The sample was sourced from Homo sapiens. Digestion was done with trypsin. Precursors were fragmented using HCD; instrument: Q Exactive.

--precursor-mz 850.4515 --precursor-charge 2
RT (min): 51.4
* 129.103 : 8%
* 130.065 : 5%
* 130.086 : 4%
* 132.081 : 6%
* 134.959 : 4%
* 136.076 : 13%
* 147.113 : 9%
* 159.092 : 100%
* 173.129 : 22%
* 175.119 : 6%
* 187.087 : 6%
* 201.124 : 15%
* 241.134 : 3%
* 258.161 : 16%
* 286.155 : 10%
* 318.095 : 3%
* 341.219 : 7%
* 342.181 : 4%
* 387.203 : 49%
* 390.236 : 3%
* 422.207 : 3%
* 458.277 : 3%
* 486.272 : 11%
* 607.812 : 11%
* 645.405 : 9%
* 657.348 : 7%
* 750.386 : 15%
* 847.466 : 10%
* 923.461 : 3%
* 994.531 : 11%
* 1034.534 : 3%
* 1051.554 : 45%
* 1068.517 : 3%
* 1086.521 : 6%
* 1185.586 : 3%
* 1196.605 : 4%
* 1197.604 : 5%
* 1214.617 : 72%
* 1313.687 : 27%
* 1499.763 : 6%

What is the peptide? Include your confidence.
SLWVYGFSDRVGSVK, 0.99

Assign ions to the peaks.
[(159.092, "imm(W)"), (1214.617, "y11"), (387.203, "b3"), (1051.554, "y10"), (1313.687, "y12"), (173.129, "a2"), (258.161, "internal WV-28"), (750.386, "y13^2"), (201.124, "b2"), (136.076, "imm(Y)"), (486.272, "b4"), (994.531, "y9"), (607.812, "y11^2"), (847.466, "y8"), (286.155, "internal WV"), (147.113, "y1"), (645.405, "y6"), (129.103, "y1-18"), (657.348, "y12^2"), (1499.763, "y13"), (1197.604, "y11-18 iso1"), (130.086, "y1-17"), (1196.605, "y11-18"), (458.277, "a4"), (390.236, "y4"), (1034.534, "y10-17")]

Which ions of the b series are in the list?
b2, b3 and b4.